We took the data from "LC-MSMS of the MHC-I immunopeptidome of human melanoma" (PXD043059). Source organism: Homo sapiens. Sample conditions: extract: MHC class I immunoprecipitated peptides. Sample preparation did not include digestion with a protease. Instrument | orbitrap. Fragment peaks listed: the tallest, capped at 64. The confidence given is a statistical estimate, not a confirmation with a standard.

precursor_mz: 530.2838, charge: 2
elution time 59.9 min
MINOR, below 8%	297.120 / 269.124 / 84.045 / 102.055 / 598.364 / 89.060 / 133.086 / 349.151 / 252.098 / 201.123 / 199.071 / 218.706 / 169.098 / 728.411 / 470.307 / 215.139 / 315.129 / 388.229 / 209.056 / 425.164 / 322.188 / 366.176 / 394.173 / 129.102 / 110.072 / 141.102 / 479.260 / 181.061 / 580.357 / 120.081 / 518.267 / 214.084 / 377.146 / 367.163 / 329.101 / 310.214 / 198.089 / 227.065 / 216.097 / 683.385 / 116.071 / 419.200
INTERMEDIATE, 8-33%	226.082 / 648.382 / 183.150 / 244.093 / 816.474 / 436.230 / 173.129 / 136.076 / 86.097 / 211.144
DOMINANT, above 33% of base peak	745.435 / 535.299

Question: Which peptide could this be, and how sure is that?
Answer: {"ENAPIVNRF": "99%"}

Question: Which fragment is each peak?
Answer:
immonium E-H2O: 84.045
immonium L/I: 86.097
a1: 102.055
immonium F: 120.081
int. AP-CO: 141.102
int. AP: 169.098
int. PI-CO: 183.150
int. PI: 211.144
a2: 216.097
b2-H2O: 226.082
b2-NH3: 227.065
b2: 244.093
b3-H2O: 297.120
int. PIV: 310.214
b3: 315.129
y2: 322.188
b4-H2O: 394.173
y3-NH3: 419.200
y3: 436.230
y4-NH3: 518.267
y4: 535.299
int. PIVNR: 580.357
y5: 648.382
y6-NH3: 728.411
y6: 745.435
y7: 816.474

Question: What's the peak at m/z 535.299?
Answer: m/z 535.299 corresponds to y4, i.e. the last 4 residues (VNRF), charge 1+.

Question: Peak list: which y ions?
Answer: y2, y3, y4, y5, y6 and y7.

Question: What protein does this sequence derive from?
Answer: F-box only protein 38 (FBXO38, Q6PIJ6), residues 965 to 973.